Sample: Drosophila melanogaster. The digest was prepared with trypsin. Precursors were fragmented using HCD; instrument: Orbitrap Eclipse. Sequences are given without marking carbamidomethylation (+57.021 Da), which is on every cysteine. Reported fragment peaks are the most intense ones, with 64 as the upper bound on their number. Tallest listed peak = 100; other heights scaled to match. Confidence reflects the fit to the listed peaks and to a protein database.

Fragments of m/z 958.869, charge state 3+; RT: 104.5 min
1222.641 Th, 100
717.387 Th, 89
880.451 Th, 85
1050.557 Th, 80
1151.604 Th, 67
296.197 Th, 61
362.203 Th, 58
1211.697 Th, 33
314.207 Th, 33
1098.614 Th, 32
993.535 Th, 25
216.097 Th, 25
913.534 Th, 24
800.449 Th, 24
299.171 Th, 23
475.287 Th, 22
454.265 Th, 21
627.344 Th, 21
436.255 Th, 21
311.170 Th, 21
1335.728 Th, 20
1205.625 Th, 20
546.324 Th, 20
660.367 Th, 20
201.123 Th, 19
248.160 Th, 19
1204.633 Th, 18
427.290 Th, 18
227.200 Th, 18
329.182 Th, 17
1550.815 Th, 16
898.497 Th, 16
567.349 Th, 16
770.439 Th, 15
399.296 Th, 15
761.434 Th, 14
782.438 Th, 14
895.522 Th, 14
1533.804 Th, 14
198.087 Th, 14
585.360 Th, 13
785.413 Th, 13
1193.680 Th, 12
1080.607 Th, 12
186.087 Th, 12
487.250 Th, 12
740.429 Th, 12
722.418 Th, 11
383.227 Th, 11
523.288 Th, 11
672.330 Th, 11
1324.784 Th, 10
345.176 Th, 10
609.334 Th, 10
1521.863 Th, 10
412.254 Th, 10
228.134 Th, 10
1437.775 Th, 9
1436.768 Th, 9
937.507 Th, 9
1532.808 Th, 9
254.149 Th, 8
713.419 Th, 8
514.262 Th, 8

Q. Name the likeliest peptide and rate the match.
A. LSLLSASQLGQIINTIATGLYGNAINTK
Est. probability: 0.98
Not ruled out: n/a

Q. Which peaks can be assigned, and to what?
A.
ion	m/z
y2 +TK	248.160
y3 +N	362.203
y4 +I	475.287
y5 +A	546.324
y6 +N	660.367
y7 +G	717.387
y8 +Y	880.451
y9 +L	993.535
y10 +G	1050.557
y11 +T	1151.604
y12 +A	1222.641
y13 +I	1335.728
y14 +T	1436.768
y15 +N	1550.815
b2 +LS	201.123
b3 +L	314.207
b4 +L	427.290
b6 +SA	585.360
b8 +SQ	800.449
b9 +L	913.534
b11 +GQ	1098.614
b12 +I	1211.697
b13 +I	1324.784
y3-17	345.176
y12-18	1204.633
y15-18	1532.808
b3-18	296.197
b6-18	567.349
b8-18	782.438
b9-18	895.522
b11-18	1080.607
b12-18	1193.680
b15-18	1521.863
a4	399.296
internal GQ	186.087
internal SQ-18	198.087
internal SQ	216.097
internal IN	228.134
internal QLG	299.171
internal SQL-18	311.170
internal SQL	329.182
internal LGQI	412.254
y12-18 M+1	1205.625
y14 M+1	1437.775
y15-18 M+1	1533.804

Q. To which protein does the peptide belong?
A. Receptor-mediated endocytosis protein 6 homolog (CG1657, Q9VZ08), residues 127 to 154.

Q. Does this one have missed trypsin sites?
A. None.

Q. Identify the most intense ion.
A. Ion y12 is the peak at m/z 1222.641: the last 12 residues (ATGLYGNAINTK), charge 1+.